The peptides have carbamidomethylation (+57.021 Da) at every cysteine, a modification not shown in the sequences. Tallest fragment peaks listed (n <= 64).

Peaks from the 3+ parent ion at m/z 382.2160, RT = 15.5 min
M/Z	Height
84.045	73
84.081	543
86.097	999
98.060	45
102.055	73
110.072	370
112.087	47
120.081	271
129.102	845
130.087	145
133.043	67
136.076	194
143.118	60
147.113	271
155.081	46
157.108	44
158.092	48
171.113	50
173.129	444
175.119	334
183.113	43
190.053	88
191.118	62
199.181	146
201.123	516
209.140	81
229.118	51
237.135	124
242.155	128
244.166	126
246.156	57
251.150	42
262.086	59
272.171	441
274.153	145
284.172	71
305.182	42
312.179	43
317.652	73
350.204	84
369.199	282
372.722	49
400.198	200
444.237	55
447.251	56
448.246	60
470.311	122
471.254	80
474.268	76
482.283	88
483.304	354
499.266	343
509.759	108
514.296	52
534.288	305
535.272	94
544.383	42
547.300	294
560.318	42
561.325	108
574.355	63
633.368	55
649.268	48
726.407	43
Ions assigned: 84.08 -> Imm-K-NH3, 110.07 -> Imm-H, 112.09 -> Imm-R-NH3, 136.08 -> Imm-Y, 157.11 -> y(1)-H2O, 158.09 -> y(1)-NH3, 175.12 -> y(1), 209.14 -> a(2), 237.14 -> b(2), 242.16 -> y(4)-CH4SO^2, 274.15 -> y(4)^2, 400.20 -> b(3), 483.30 -> y(4)-CH4SO, 499.27 -> b(4), 547.30 -> y(4)
Top candidate: HVYVVPM[Oxidation]KR (prob. 0.99)
Precursor error: +3.4 ppm; Matched intensity: 31%; Backbone bonds with an ion: 5 of 8; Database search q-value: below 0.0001; Protein's organism: Nasonia vitripennis; Observed mass: 1143.626 Da

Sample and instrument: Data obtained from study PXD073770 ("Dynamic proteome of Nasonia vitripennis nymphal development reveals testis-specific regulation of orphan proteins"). The sample analysed here came from Nasonia vitripennis. For digestion, trypsin was used. These spectra were measured on Q Exactive HF.